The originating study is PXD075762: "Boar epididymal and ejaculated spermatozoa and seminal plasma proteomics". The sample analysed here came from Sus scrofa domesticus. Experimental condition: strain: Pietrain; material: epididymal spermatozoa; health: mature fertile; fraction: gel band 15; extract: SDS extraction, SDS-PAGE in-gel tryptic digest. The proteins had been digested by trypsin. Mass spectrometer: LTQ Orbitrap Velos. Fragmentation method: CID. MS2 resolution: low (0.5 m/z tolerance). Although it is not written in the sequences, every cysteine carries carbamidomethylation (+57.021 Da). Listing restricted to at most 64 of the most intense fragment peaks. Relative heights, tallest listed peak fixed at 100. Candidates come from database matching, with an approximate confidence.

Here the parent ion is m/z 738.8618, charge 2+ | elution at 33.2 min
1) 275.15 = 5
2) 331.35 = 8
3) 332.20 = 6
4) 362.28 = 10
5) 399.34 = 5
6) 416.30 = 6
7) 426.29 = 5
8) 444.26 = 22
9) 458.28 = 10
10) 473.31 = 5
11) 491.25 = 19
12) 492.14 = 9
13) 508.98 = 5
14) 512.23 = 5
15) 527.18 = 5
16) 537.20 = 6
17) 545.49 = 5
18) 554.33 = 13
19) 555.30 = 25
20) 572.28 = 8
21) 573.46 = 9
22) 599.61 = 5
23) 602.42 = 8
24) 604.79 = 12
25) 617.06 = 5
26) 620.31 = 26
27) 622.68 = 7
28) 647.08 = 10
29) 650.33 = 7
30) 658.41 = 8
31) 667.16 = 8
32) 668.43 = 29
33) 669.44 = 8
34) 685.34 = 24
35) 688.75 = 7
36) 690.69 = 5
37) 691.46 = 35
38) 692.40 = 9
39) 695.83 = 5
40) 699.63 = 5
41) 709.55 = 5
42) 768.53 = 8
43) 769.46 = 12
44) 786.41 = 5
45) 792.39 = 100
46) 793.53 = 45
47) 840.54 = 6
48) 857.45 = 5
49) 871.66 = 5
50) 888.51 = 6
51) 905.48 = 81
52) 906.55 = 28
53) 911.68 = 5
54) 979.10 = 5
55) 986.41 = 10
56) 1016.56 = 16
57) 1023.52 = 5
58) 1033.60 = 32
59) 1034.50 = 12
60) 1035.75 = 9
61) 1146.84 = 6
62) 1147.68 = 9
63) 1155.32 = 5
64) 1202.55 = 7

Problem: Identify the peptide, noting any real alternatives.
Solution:
1. TDNLQITAEESQK (0.99)

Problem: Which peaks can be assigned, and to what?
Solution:
275.15 y2
362.28 y3
491.25 y4
620.31 y5
691.46 y6
792.39 y7
905.48 y8
1033.60 y9
444.26 b4
572.28 b5
685.34 b6
786.41 b7
857.45 b8
986.41 b9
1202.55 b11
473.31 y4-H2O
888.51 y8-NH3
1016.56 y9-NH3
426.29 b4-H2O
554.33 b5-H2O
555.30 b5-NH3
668.43 b6-NH3
768.53 b7-H2O
769.46 b7-NH3
840.54 b8-NH3
416.30 a4
669.44 b6-NH3 M+1
692.40 y6 M+1
793.53 y7 M+1
906.55 y8 M+1
1034.50 y9 M+1